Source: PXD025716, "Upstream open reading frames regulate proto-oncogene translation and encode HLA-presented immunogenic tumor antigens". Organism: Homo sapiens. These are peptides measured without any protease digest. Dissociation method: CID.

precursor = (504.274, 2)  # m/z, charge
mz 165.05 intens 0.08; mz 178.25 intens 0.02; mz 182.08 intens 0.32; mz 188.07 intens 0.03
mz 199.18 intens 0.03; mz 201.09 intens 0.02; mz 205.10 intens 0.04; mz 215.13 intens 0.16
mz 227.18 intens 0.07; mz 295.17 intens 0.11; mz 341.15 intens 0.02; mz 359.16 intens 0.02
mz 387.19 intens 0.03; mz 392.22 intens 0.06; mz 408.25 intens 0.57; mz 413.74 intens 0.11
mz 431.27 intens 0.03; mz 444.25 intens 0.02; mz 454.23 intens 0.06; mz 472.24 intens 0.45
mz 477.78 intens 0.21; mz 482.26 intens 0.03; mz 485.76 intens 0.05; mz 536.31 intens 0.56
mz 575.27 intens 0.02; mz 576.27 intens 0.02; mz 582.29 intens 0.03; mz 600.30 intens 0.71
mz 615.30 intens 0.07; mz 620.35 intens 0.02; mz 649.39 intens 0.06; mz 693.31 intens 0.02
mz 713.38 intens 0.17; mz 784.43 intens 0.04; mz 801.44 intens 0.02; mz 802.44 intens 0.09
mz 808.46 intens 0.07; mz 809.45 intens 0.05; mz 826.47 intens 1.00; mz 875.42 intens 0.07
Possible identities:
- AESALQLLY [high, 99%]
Monoisotopic mass: 1006.5335 Da
Explained intensity: 78%
Cleavages seen: 6 of 8
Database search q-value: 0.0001
Source protein: Talin-1 (TLN1, Q9Y490)
Species: Homo sapiens
Precursor neutral mass: 1006.533 Da
Residues whose order the peaks leave open: A1-E2, S3-A4
Fragment ions: 182.08 = y1, 199.18 = internal-LL-28, 201.09 = b2, 227.18 = internal-LL, 295.17 = y2, 341.15 = b4-18, 359.16 = b4, 408.25 = y3, 444.25 = a5, 454.23 = b5-18, 472.24 = b5, 536.31 = y4, 582.29 = b6-18, 600.30 = b6, 649.39 = y5, 713.38 = b7, 808.46 = b8-18, 809.45 = b8-17, 826.47 = b8
Probable co-eluting peptide: AESVSTLIW (2+, m/z 503.27): 205.10 = y1, 387.19 = b4, 431.27 = y3, 575.27 = b6, 801.44 = b8